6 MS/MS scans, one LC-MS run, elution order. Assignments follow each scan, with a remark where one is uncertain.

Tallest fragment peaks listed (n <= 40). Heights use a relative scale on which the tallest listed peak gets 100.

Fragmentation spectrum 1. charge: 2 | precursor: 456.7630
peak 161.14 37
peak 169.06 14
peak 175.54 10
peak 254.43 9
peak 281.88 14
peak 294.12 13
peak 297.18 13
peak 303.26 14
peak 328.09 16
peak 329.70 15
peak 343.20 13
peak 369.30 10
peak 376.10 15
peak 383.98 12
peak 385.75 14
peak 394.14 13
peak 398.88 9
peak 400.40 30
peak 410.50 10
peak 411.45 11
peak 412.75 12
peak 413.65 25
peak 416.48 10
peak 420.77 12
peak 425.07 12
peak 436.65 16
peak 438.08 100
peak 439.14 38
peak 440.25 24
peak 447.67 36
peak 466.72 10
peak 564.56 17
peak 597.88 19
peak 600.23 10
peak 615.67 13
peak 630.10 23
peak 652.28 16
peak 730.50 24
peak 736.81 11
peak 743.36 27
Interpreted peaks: none
Matches: unknown

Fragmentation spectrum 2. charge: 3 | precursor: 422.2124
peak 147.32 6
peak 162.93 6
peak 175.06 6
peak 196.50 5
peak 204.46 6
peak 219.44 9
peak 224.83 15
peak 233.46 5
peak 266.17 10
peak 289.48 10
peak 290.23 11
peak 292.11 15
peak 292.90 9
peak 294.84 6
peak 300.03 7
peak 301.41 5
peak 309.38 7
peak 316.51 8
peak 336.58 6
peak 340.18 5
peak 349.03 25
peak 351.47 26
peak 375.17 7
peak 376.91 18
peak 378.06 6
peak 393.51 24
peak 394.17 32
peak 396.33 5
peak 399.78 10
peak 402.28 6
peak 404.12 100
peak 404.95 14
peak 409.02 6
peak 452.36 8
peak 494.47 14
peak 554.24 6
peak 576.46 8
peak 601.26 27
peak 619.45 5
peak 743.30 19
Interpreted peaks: none
Matches: unassigned

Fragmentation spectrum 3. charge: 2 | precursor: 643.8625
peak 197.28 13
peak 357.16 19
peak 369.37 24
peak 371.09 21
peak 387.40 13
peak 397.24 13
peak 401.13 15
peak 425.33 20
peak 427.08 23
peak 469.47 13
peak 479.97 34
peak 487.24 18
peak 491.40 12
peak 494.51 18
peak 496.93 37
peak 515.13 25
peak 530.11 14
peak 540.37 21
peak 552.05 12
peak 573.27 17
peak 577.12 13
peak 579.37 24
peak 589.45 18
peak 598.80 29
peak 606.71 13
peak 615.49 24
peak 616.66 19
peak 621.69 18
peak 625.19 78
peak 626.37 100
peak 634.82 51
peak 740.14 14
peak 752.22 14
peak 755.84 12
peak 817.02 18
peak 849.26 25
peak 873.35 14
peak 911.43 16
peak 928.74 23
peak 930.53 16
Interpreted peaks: none
Matches: unidentified

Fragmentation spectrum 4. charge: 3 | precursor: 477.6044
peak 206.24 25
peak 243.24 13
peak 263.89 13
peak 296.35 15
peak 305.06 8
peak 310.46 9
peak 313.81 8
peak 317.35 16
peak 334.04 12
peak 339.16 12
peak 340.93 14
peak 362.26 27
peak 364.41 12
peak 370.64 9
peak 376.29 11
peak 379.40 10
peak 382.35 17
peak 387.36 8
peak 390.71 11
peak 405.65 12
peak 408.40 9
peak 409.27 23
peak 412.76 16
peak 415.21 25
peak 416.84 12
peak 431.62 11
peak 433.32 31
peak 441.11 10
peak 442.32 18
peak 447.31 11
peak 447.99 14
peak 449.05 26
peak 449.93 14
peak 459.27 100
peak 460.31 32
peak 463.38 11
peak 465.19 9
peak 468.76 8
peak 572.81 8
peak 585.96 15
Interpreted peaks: none
Matches: no reliable match

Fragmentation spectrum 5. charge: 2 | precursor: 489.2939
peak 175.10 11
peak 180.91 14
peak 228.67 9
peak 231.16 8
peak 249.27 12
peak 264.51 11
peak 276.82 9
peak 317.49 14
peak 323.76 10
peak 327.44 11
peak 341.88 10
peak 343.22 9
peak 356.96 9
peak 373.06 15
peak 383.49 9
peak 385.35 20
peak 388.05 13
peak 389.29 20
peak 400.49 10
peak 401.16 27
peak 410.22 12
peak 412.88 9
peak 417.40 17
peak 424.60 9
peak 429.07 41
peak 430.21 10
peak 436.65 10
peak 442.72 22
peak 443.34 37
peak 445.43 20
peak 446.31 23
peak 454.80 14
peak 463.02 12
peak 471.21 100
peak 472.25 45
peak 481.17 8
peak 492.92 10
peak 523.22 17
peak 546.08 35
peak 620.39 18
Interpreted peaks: none
Matches: unknown

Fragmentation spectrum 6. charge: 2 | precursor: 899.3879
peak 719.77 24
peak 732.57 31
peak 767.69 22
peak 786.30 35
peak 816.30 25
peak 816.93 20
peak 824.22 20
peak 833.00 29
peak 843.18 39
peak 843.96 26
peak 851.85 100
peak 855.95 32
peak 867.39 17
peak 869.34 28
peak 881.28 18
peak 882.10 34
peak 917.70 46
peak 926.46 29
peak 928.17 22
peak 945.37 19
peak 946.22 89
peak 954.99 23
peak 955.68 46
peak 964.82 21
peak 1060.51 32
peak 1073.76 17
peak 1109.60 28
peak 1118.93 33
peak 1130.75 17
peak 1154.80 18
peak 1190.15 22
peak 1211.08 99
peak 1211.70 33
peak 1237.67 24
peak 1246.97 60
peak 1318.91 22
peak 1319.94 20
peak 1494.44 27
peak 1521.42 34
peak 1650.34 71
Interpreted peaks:
* 851.85 = y_7
* 833.00 = b_8
* 946.22 = b_9
* 1190.15 = b_11
* 1521.42 = b_14
* 1650.34 = b_15
* 928.17 = b_9-18
Matches:
- LSGFADELLDEEDSEE [0.55]
- anything else [0.45]

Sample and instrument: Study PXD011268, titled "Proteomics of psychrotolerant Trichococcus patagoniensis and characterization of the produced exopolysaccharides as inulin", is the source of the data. Sample species: Trichococcus patagoniensis. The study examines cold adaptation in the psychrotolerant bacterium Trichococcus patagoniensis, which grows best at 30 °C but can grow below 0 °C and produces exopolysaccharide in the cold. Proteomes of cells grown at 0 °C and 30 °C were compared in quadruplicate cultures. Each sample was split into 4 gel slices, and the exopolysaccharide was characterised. Cells lysed by French press; 40 µg protein run briefly on SDS gel, Coomassie stained, reduced and carbamidomethylated, cut into 4 slices, in-gel trypsin digestion; nanoLC–LTQ-Orbitrap XL MS/MS. Sample conditions: strain: DSM 18806T; material: cells; treatment: growth at 0 °C; extract: French press lysate, in-gel tryptic digest; fraction: gel slice a. Digestion: trypsin. The data were collected using CID fragmentation. Low-resolution MS/MS; allow 0.5 m/z on fragment masses.